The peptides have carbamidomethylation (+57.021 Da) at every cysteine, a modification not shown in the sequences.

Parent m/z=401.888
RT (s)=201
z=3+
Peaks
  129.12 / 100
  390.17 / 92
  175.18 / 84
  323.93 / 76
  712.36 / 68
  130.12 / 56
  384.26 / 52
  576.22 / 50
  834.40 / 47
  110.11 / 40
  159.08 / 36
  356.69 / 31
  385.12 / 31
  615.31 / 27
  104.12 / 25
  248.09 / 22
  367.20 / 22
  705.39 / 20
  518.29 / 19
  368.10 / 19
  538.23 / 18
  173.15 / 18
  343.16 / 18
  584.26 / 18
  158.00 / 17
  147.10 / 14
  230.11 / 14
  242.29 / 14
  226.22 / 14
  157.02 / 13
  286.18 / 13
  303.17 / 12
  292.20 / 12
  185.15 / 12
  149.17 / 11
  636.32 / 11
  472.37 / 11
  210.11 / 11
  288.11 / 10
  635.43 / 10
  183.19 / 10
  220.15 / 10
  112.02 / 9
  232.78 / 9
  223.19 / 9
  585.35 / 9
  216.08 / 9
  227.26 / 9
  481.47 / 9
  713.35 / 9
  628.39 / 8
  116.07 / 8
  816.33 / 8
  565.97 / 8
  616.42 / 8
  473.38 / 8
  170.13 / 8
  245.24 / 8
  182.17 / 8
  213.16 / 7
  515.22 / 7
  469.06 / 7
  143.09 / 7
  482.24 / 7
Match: KLKEEWSQR
Posterior probability: 0.99
Cleavages seen: 8 of 8; Measured neutral mass: 1202.642 Da
Interpreted peaks:
175.18,y1
303.17,y2
390.17,y3
576.22,y4
705.39,y5
834.40,y6
538.23,y8^2
242.29,b2
628.39,b5
515.22,b8^2
286.18,y2-NH3
159.08,Imm-W

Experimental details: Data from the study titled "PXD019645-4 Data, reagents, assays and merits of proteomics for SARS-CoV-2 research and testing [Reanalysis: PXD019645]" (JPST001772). Protease used: trypsin. Spectrometer: Orbitrap Fusion Lumos. Expect fragment mass errors of up to 0.5 m/z.